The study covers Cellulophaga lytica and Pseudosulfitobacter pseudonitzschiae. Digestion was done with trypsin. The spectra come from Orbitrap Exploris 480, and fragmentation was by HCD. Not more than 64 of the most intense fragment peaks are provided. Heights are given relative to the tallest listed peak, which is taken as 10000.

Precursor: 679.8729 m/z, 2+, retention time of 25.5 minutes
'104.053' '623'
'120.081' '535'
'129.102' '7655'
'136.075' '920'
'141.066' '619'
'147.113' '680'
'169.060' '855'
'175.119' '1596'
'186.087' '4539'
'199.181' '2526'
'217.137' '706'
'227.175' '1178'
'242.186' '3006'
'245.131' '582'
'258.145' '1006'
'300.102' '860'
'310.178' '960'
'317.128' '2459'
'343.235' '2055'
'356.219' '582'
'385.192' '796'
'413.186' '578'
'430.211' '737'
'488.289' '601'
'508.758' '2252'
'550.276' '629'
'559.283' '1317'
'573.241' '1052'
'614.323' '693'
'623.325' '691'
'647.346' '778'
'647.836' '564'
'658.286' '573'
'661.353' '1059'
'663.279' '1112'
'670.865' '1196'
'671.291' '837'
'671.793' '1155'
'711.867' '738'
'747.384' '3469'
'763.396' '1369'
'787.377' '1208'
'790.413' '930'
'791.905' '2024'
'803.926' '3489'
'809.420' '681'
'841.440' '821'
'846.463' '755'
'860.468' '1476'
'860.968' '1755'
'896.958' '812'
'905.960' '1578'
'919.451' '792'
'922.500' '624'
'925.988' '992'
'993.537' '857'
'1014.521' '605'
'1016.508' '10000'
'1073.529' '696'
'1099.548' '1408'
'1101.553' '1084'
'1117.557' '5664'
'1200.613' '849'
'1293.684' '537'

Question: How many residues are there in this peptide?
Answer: Peptide length = 11 residues.

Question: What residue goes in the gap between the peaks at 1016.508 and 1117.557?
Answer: The match is threonine (T): gap 101.049, residue mass 101.048.

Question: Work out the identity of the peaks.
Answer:
175.119: y1
790.413: y6
919.451: y7
1016.508: y8
508.758: y8^2
1117.557: y9
559.283: y9^2
623.325: y10^2
242.186: b2
343.235: b3
1099.548: y9-H2O
550.276: y9-H2O^2
614.323: y10-H2O^2
670.865: parent-H2O^2
356.219: internal-IEI
104.053: M immonium

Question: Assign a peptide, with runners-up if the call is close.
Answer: IKTPEEIEIMR
Estimated probability: 99%
Next best: none found
Further peaks fit a co-eluting peptide: ANMLIAEGDKALENKQYK (3+, m/z 679.36): y1 147.113, b2 186.087, y2 310.178, b3 317.128, b4 430.211, y6 809.420, y7 922.500, y8 993.537, y11 1293.684